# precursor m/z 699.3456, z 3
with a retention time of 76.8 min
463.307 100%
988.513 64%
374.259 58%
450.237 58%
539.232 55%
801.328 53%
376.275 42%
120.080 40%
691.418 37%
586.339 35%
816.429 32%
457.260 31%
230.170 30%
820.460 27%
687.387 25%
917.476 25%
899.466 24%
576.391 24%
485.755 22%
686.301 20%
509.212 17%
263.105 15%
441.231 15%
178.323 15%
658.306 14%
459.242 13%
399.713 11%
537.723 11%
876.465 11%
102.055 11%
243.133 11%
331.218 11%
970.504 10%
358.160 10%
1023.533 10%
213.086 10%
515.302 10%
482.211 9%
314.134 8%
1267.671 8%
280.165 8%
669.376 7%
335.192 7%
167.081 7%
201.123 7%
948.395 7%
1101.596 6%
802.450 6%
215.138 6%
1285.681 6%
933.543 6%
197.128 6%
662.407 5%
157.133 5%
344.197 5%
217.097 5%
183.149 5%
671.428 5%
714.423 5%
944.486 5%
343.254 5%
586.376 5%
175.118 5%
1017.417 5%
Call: (tmt)-TC(triox)GFDFSGALEDISK(tmt)
Match probability: 0.90
Mods: a TMT 6/10/11-plex tag on the N-terminus, trioxidation on C2 and a TMT 6/10/11-plex tag on K15
Molecular formula: C85[13C]8H144N18[15N]2O32S
Cleavages seen: 12 of 14
Protein's organism: Mus musculus
Precursor neutral mass: 2095.015 Da
Fragment ions: 463.307 y2, 539.232 b3, 801.328 b5, 376.275 y1, 120.080 immonium F, 691.418 y4, 230.170 intact tag, 820.460 y5, 576.391 y3, 686.301 b4, 658.306 a4, 102.055 immonium E, 331.218 b1, 358.160 internal-LED, 482.211 b2, 948.395 b6, 802.450 y5-H2O, 933.543 y6, 1017.417 b7-H2O

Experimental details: The origin of the sample is Mus musculus. Experimental condition: strain: C57BL/6J; material: quadriceps muscle; extract: TiO2 phosphopeptide enrichment (acetyl-lysine flow-through); sex: female; mixed groups: young, aged, aged + Corylin, pooled reference. Enzymatic digestion was performed using trypsin. Run on Orbitrap Fusion Lumos.